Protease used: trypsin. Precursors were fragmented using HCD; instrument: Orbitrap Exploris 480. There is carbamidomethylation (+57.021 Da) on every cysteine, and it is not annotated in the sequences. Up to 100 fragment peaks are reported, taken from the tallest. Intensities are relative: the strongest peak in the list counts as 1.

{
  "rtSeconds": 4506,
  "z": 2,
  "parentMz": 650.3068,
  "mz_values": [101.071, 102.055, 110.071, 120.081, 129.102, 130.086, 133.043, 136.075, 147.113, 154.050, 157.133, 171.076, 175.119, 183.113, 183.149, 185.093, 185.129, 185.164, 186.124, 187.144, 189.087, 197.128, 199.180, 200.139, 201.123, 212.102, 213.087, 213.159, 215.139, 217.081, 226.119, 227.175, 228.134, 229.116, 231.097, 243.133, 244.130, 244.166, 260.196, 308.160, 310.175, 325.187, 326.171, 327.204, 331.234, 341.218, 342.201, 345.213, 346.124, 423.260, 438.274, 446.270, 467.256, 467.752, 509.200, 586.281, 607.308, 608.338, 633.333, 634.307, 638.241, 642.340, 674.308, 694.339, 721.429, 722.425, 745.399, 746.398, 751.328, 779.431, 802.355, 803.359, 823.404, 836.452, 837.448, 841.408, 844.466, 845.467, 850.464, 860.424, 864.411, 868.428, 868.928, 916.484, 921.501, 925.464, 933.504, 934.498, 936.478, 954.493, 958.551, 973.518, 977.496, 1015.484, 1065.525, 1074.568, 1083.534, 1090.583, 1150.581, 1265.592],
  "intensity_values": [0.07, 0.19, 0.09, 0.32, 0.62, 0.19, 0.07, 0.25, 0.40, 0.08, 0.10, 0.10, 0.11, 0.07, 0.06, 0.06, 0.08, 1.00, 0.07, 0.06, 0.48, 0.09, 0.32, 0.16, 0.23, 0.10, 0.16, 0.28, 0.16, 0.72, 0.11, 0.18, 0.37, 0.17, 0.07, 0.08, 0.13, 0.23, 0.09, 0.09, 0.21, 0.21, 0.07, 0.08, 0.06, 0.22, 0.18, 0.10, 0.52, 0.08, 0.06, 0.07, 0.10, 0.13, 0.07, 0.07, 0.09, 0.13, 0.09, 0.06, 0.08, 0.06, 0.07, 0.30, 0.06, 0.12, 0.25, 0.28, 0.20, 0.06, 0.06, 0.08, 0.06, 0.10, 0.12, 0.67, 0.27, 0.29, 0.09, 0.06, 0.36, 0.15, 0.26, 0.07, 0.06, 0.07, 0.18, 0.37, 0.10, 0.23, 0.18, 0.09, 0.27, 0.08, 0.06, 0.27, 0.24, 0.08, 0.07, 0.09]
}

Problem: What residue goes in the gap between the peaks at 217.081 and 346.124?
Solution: Delta = 129.043; match: glutamate (E) (residue mass 129.043).

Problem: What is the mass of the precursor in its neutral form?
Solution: Taking the proton mass 1.00728 off the m/z and then multiplying by 2 gives 1298.599 Da.

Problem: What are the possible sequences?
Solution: SEEIFSFDTPK (prob. 99%)

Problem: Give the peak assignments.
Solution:
m/z 147.113: y1
m/z 244.166: y2
m/z 345.213: y3
m/z 607.308: y5
m/z 694.339: y6
m/z 841.408: y7
m/z 954.493: y8
m/z 1083.534: y9
m/z 217.081: b2
m/z 346.124: b3
m/z 129.102: y1-H2O
m/z 130.086: y1-NH3
m/z 327.204: y3-H2O
m/z 823.404: y7-H2O
m/z 936.478: y8-H2O
m/z 1065.525: y9-H2O
m/z 189.087: a2
m/z 102.055: Imm-E
m/z 120.081: Imm-F
Likely interfering peptide: VINLDKDSEPDIYNAIK, charge 3, m/z 649.67; its peaks: b2 213.159, y2 260.196, y3 331.234, y5 608.338, y7 836.452, y8 933.504